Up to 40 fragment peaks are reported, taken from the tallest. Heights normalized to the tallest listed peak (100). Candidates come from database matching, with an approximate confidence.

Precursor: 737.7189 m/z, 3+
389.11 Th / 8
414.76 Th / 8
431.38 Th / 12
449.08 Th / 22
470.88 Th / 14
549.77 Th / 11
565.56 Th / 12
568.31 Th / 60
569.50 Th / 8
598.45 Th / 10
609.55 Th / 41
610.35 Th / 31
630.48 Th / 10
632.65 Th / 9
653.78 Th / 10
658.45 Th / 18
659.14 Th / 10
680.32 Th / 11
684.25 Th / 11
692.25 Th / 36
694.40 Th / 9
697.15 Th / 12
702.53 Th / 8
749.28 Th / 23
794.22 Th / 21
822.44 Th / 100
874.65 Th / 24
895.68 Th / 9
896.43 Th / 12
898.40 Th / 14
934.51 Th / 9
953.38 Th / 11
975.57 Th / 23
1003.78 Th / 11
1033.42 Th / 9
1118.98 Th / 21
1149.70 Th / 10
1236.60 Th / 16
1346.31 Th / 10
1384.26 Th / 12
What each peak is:
- y(5), 568.31
- y(7)^2+, 414.76
- y(8), 975.57
- y(12)^2+, 658.45
- b(8), 896.43
- b(9), 953.38
- b(12), 1236.60
- b(13)^2+, 692.25
- b(14)^2+, 749.28
- b(15)^2+, 822.44
- b(10)-17 or b(19)^2+, 1033.42
Putative peptide: [Carbamidomethyl]-C[Carbamidomethyl]PAPNLEGGPSVFIFPPNIK (very low, 35%); anything else (medium, 65%)

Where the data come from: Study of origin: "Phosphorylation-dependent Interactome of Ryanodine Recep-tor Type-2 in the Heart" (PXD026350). The biological material was derived from Mus musculus. Conditions of this sample: material: heart ventricle lysate. enzyme=trypsin. Fragmentation was carried out by CID, with LTQ Orbitrap Discovery as the instrument. Fragment masses are of low resolution, good to about 0.5 m/z.